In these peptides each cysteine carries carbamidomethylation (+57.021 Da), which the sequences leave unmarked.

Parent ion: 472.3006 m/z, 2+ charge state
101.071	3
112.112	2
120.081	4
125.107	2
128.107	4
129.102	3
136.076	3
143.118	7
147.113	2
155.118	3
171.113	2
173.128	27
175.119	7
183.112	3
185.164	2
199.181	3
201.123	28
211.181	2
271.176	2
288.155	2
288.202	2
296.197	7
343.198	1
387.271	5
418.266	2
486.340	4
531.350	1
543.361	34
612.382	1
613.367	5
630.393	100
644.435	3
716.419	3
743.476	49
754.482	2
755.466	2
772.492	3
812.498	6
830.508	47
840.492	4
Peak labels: a2 (173.128) | y1 (175.119) | b2-H2O (183.112) | b2 (201.123) | y2-NH3 (271.176) | int SIS (288.155) | y2 (288.202) | b3-H2O (296.197) | int SGVV (343.198) | y3 (387.271) | y4 (486.340) | y5 (543.361) | y6-H2O (612.382) | y6-NH3 (613.367) | y6 (630.393) | y7 (743.476) | y8-H2O (812.498) | y8 (830.508)
Proposed sequence: LSISGVVLR
Estimated confidence: confident, 99%
Modifications: none; Elemental formula: C42H78N12O12; Precursor mass error: +0.5 ppm; Intensity explained: 84%; Cleavages seen: 8 of 8; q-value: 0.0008; Measured neutral mass: 942.587 Da; Residues the ladder does not order: none

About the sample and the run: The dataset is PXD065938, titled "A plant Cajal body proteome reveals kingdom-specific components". This one is from Nicotiana benthamiana. Conditions of this sample: material: leaf nuclear fractions and isolated Cajal bodies; extract: fluorescence-activated sorted nuclei and particles, crosslink reversed; method: label-free, Orbitrap Exploris 480, top20 HCD; pooled peak list. The sample was digested using trypsin. The software merged each recognised isotope cluster into one peak at charge 1.